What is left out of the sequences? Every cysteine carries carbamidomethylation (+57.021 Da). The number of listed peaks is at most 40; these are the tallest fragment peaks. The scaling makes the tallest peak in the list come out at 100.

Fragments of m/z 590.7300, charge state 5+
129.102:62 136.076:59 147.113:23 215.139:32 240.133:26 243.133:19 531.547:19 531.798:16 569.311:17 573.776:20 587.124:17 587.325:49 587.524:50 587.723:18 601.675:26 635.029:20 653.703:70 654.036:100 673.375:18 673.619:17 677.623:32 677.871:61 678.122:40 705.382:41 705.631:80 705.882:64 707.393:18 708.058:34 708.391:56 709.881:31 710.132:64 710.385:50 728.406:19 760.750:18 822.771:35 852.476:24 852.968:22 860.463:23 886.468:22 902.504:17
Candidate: IEKIGEGTYGVVYKGRHKTTGQVVAMK
Confidence: 90%
PTMs: none
Theoretical neutral mass: 2948.5906 Da
Precursor mass error: +7.8 ppm
Bonds covered: 10 of 26
Source protein: Cyclin-dependent kinase 1 (CDK1, P06493)
Location: 7-33
Organism: Homo sapiens
Neutral mass: 2948.614 Da
Fragment annotation:
129.102 62 y1-H2O+
136.076 59 Imm-Y
147.113 23 y1+
215.139 32 a2+
240.133 26 n/a
243.133 19 b2+
531.547 19 n/a
531.798 16 y10++
569.311 17 n/a
573.776 20 n/a
587.124 17 precursor-H2O^5
587.325 49 precursor-NH3^5
587.524 50 precursor-NH3^5 iso1
587.723 18 precursor-NH3^5 iso2
601.675 26 y16+++
635.029 20 n/a
653.703 70 y18+++
654.036 100 y18+++ iso1
673.375 18 n/a
673.619 17 n/a
677.623 32 n/a
677.871 61 n/a
678.122 40 n/a
705.382 41 n/a
705.631 80 n/a
705.882 64 n/a
707.393 18 n/a
708.058 34 y19+++
708.391 56 y19+++ iso1
709.881 31 n/a
710.132 64 n/a
710.385 50 n/a
728.406 19 n/a
760.750 18 y21+++
822.771 35 y23+++
852.476 24 y15++
852.968 22 n/a
860.463 23 y24+++
886.468 22 n/a
902.504 17 n/a

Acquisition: This one is from Homo sapiens. Digestion: trypsin. Fragmentation method: HCD.